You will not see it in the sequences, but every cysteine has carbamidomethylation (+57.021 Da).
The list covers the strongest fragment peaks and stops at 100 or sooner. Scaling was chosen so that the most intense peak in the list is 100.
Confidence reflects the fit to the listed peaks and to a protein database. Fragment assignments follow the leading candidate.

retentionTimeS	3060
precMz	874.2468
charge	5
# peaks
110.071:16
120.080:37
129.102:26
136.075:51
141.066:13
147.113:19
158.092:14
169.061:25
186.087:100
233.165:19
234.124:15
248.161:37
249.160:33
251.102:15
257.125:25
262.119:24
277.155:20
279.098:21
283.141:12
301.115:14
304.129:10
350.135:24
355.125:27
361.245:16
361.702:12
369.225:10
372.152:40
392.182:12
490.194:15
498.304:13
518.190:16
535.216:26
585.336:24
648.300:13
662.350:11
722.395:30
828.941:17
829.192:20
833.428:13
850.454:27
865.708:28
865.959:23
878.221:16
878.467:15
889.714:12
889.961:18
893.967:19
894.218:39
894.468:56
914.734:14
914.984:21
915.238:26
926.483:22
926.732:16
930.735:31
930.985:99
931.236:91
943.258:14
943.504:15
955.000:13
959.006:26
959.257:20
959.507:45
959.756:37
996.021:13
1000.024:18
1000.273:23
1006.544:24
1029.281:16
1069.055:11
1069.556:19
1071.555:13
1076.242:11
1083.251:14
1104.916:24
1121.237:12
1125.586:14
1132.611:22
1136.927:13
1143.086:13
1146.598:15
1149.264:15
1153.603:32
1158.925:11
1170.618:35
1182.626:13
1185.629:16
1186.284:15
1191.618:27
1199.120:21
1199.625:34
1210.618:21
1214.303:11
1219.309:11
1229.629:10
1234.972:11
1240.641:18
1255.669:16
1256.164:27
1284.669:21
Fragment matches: y1 +K = 147.113, y2 +T = 248.161, y3 +L = 361.245, y4 +H = 498.304, y5 +S = 585.336, y6 +H = 722.395, y6++ = 361.702, y7 +Q = 850.454, y9 +GV = 1006.544, y12++ +LGM[Oxidation] = 662.350, y31+++ = 1153.603, y32+++ +N = 1191.618, y33+++ +F = 1240.641, b2 +AN = 186.087, b3 +A = 257.125, b4 +D = 372.152, b5 +Y = 535.216, b6 +L = 648.300, b30+++ = 1121.237, y1-H2O = 129.102, y7-NH3 = 833.428, y11-CH4SO = 1146.598, b2-NH3 = 169.061, b4-NH3 = 355.125, b5-NH3 = 518.190, a2 = 158.092, int. NAD = 301.115, int. ADY = 350.135, int. DYL = 392.182, imm. H = 110.071, imm. F = 120.080, imm. Y = 136.075
Proposed sequence: ANADYLFNFSNYLLGYRPDRPLSVSGILGM[Oxidation]GVQHSHLTK (high, 90%)
Elemental formula: C197H300N54O57S | Precursor mass error: +0.4 ppm | Matched intensity: 35% | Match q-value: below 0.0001 | Measured neutral mass: 4366.198 Da

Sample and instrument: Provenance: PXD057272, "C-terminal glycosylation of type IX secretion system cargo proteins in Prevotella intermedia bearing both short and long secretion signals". The material is from Prevotella intermedia ATCC 25611 = DSM 20706. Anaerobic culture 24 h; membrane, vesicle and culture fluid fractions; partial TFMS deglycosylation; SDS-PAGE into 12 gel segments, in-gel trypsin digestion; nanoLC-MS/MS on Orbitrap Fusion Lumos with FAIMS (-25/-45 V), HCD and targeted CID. Experimental condition: strain: ATCC 25611; medium: brain-heart infusion and tryptic soy broth with hemin, vitamin K and cysteine; time: 24 h growth. Digestion protease: trypsin. What were the spectra measured on? Orbitrap Fusion Lumos.